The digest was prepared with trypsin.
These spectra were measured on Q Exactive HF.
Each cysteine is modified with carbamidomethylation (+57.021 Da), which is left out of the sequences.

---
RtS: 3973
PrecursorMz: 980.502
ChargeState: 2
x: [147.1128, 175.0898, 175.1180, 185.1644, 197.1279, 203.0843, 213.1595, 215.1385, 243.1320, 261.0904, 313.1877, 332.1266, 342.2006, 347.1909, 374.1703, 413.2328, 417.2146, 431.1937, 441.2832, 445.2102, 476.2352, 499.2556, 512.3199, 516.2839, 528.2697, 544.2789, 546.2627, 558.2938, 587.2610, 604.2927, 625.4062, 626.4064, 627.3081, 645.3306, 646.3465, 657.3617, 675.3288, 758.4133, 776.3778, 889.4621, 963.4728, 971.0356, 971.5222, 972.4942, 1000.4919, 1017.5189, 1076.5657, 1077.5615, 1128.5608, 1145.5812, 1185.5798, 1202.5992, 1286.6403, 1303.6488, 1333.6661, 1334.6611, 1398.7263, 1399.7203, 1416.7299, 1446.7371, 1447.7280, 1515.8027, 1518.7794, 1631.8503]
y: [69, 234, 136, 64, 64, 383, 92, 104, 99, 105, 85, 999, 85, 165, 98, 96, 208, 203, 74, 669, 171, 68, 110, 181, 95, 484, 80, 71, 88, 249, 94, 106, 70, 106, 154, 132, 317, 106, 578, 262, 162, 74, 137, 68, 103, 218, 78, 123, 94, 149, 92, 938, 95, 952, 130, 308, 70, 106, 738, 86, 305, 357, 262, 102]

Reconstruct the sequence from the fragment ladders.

The precursor is at m/z 980.502, its charge is 2+, and its neutral mass is 1958.989 Da.

y series, reading in from the C-terminus, initial value water plus a proton (19.018):
y1 147.1128: +128.0950 = K
y3 347.1909: +200.0781 = possibly A + E (order not shown)
y4 476.2352: +129.0443 = E
y5 604.2927: +128.0575 = Q
y6 675.3288: +71.0361 = A
y7 776.3778: +101.0490 = T
y8 889.4621: +113.0843 = L/I
y9 1017.5189: +128.0568 = Q
y10 1145.5812: +128.0623 = Q
y11 1202.5992: +57.0180 = G
y12 1303.6488: +101.0496 = T
y13 1416.7299: +113.0811 = L/I
y14 1515.8027: +99.0728 = V
Remaining mass between the last y ion and MH+: 444.19 = an open gap

From a start of one proton (1.007), the b ions read from the N-terminal end:
b2 203.0843: +202.0770 = possibly A + M, or D + S, or T + T (order not shown)
b3 332.1266: +129.0423 = E
b4 445.2102: +113.0836 = L/I
b5 544.2789: +99.0687 = V
b6 657.3617: +113.0828 = L/I
b7 758.4133: +101.0516 = T

So far the sequence reads <gap 202.0770>ELVLTGQQLTAQE<gap 200.0781>K, with masses in place of the unread parts. L = Leu or Ile.

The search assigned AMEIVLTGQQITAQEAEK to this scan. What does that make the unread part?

The gap of 202.0770 is AM, calculated 202.078.
The gap of 200.0781 is AE, calculated 200.080.
The peptide's calculated mass is 1958.998 Da.

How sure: high
Ions assigned: 332.1266: b3 | 1303.6488: y12 | 1202.5992: y11 | 1416.7299: y13 | 445.2102: b4 | 776.3778: y7 | 544.2789: b5 | 203.0843: b2 | 1515.8027: y14 | 675.3288: y6 | 889.4621: y8 | 604.2927: y5 | 175.0898: a2 | 1017.5189: y9 | 417.2146: a4 | 516.2839: a5 | 476.2352: y4 | 347.1909: y3 | 1145.5812: y10 | 657.3617: b6 | 758.4133: b7 | 1399.7203: y13-H2O isotope | 261.0904: int ME | 215.1385: int LT | 1000.4919: y9-NH3 | 243.1320: int EI | 1128.5608: y10-NH3 | 213.1595: int IV | 1185.5798: y11-NH3 | 587.2610: y5-NH3 | 342.2006: int EIV | 1398.7263: y13-H2O | 147.1128: y1 | 185.1644: int IV-CO | 197.1279: int LT-H2O